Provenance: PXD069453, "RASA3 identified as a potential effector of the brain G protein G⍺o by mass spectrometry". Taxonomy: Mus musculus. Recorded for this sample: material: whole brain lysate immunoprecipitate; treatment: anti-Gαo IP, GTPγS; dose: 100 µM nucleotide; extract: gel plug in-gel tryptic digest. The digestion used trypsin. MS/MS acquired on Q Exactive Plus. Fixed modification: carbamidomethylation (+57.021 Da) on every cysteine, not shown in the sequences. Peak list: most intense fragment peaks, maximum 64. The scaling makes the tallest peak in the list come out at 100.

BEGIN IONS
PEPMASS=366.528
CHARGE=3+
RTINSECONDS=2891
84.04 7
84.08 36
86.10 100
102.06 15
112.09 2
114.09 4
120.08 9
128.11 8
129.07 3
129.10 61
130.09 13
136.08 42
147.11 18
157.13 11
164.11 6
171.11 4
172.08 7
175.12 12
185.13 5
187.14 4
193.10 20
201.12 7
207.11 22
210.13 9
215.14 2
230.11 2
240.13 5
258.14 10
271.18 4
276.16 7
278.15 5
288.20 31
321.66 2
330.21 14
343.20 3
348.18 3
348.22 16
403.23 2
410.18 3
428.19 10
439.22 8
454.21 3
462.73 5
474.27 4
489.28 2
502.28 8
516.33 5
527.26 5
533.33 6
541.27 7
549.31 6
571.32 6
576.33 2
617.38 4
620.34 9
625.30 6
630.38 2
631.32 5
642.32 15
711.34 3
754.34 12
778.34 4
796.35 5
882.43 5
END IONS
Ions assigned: immonium L/I (86.10) | y2 (288.20) | y1 (175.12) | b4 (428.19) | y5 (571.32) | b5 (527.26) | y2-NH3 (271.18) | y4 (474.27) | a2 (129.07) | b4-H2O (410.18) | b7^2 (348.18) | y3 (403.23) | immonium R-NH3 (112.09)
Peptide call: [Acetyl]-GGDRVPADLR
Match probability: 40%
Could also be: [Acetyl]-GGDRVPADIR, probability 15%
The sequence fits with Ile and with Leu.
Precursor neutral mass: 1096.562 Da